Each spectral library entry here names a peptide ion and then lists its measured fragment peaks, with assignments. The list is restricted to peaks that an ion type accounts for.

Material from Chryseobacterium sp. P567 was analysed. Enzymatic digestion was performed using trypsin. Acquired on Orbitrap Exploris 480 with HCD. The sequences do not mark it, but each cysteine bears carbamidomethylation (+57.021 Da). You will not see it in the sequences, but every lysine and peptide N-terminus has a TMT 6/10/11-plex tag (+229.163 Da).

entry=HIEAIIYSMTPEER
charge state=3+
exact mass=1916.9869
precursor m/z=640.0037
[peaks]
680.393(999) "b4"
340.700(846) "b4++"
793.476(759) "b5"
1012.439(568) "y8"
849.376(513) "y7"
136.076(464) "Y immonium"
305.182(333) "b3++"
530.257(323) "y4"
609.355(289) "b3"
367.229(251) "b1"
762.344(247) "y6"
631.304(234) "y5"
906.560(229) "b6"
304.162(179) "y2"
175.119(170) "y1"
513.230(164) "y4-NH3"
397.242(157) "b5++"
1125.524(130) "y9"
480.313(116) "b2"
994.428(82) "y8-H2O"
765.481(78) "a5"
652.397(72) "a4"
249.160(54) "int IY-CO"
831.366(52) "y7-H2O"
223.108(51) "int YS-CO"
265.632(45) "y4++"
356.145(44) "int PEE"
227.103(40) "int PE"
230.170(39) "tag ion"
251.103(37) "int YS"
240.661(29) "b2++"
453.784(29) "b6++"
191.085(26) "int SM-CO"
744.333(25) "y6-H2O"
1107.516(25) "y9-H2O"
339.234(25) "a1"
614.279(24) "y5-NH3"
287.136(24) "y2-NH3"
233.094(23) "int MT"
581.359(23) "a3"
277.154(23) "int IY"
416.186(23) "y7-H2O++"
452.317(23) "a2"
433.203(23) "y3"
219.080(22) "int SM"
158.092(21) "y1-NH3"
1138.647(20) "b8-H2O"
878.563(20) "a6"
199.108(17) "int TP"
Assignment confidence: 99%